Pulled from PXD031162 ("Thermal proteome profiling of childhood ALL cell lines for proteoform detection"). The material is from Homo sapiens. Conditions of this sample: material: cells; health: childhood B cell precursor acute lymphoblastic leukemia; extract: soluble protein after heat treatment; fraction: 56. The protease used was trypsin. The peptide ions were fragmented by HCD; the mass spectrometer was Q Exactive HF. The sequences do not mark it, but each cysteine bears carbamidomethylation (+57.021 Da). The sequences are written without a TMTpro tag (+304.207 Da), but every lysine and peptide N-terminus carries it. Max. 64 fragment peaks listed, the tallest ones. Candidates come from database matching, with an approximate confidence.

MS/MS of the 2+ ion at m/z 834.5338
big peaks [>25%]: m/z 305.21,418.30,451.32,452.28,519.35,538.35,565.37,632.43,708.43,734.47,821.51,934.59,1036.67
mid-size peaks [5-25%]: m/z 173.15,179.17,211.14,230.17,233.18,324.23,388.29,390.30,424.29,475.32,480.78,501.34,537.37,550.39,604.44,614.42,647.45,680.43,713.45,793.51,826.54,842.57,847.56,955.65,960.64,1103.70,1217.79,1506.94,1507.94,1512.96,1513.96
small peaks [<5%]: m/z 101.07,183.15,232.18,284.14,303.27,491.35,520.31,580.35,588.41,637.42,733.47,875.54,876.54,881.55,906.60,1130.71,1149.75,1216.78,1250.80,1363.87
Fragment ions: 734.47 (y4), 821.51 (b4), 451.32 (y1), 708.43 (b3), 452.28 (b1), 934.59 (b5), 565.37 (b2), 305.21 (tag ion), 538.35 (y2), 847.56 (y5), 793.51 (a4), 960.64 (y6), 324.23 (int LLP), 537.37 (a2), 680.43 (a3), 1103.70 (y7), 211.14 (int LP), 637.42 (y3), 906.60 (a5), 183.15 (int LP-CO), 1216.78 (y8), 1130.71 (b7)
Candidates:
- FLE[Methyl]LLPVSK, probability 90%
Modifications: methylation on E3 | Monoisotopic mass: 1667.0519 Da | Precursor mass error: +0.7 ppm | Matched intensity: 52% | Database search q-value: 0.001 | Source protein: Mediator of RNA polymerase II transcription subunit 23 (MED23, Q9ULK4) | Protein positions: 974-982 | Precursor neutral mass: 1667.053 Da | Residues the ladder does not order: none